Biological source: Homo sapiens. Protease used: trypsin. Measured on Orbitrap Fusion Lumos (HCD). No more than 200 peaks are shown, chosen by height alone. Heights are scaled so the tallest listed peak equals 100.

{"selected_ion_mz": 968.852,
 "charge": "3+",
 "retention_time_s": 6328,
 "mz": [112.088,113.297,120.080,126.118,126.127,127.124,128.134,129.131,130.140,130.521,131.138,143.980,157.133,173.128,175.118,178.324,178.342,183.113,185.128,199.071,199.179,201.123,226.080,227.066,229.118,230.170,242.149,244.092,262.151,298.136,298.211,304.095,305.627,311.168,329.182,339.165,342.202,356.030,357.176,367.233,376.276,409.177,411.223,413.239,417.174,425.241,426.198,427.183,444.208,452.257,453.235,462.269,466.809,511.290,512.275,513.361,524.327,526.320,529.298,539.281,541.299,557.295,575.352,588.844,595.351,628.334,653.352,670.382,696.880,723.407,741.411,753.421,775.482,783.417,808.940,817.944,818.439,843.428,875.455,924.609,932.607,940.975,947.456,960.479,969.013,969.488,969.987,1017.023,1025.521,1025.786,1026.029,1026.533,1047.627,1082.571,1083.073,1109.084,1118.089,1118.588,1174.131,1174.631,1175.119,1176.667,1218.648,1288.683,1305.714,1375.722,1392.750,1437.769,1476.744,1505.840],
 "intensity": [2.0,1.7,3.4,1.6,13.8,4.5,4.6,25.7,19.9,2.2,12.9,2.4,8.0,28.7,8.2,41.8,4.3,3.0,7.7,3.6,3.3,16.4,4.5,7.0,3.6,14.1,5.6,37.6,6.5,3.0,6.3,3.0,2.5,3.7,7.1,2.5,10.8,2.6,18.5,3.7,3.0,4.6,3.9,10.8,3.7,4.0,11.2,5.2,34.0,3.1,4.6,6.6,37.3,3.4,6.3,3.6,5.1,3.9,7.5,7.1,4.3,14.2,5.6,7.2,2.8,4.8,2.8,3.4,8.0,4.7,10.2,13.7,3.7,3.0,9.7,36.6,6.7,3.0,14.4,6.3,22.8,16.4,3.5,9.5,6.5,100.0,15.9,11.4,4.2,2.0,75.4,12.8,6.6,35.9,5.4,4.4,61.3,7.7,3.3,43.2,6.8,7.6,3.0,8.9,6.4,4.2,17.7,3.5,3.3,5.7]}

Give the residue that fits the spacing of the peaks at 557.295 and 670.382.
The match is leucine or isoleucine (L/I): gap 113.087, residue mass 113.084.

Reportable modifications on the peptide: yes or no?
Yes, the peptide carries a TMT 6/10/11-plex tag on K19.

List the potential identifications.
SLQDIIAILGMDELSEEDK[+229.1629]LTVSR [very high, 99%]

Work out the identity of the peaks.
- 112.088: R-NH3 immonium
- 126.118: reporter ion
- 126.127: reporter ion
- 127.124: reporter ion
- 128.134: reporter ion
- 129.131: reporter ion
- 130.140: reporter ion
- 131.138: reporter ion
- 157.133: int(IA-CO)
- 173.128: a2
- 175.118: y1
- 183.113: b2-H2O
- 185.128: int(IA)
- 201.123: b2
- 229.118: int(DI)
- 230.170: cleaved tag
- 242.149: int(LQ)
- 244.092: int(QD)
- 262.151: y2
- 298.211: int(IIA)
- 304.095: int(GMD)
- 311.168: b3-H2O
- 329.182: b3
- 342.202: int(DII)
- 357.176: int(LQD)
- 413.239: int(DIIA)
- 426.198: b4-H2O
- 427.183: b4-NH3
- 444.208: b4
- 462.269: y4
- 466.809: y6 2+
- 524.327: y7 2+
- 529.298: a5
- 539.281: b5-H2O
- 557.295: b5
- 575.352: y5
- 588.844: y8 2+
- 670.382: b6
- 696.880: y10 2+
- 723.407: b7-H2O
- 741.411: b7
- 753.421: y11 2+
- 808.940: y12-H2O 2+
- 817.944: y12 2+
- 818.439: y12 2+ M+1
- 875.455: y13 2+
- 932.607: y6
- 940.975: y14 2+
- 960.479: y15-H2O 2+
- 1017.023: y16-H2O 2+
- 1026.029: y16 2+
- 1026.533: y16 2+ M+1
- 1047.627: y7
- 1082.571: y17 2+
- 1083.073: y17 2+ M+1
- 1109.084: y18-H2O 2+
- 1118.089: y18 2+
- 1118.588: y18 2+ M+1
- 1174.631: y19 2+
- 1176.667: y8
- 1288.683: y21 2+
- 1305.714: y9
- 1375.722: y10-NH3
- 1392.750: y10
- 1505.840: y11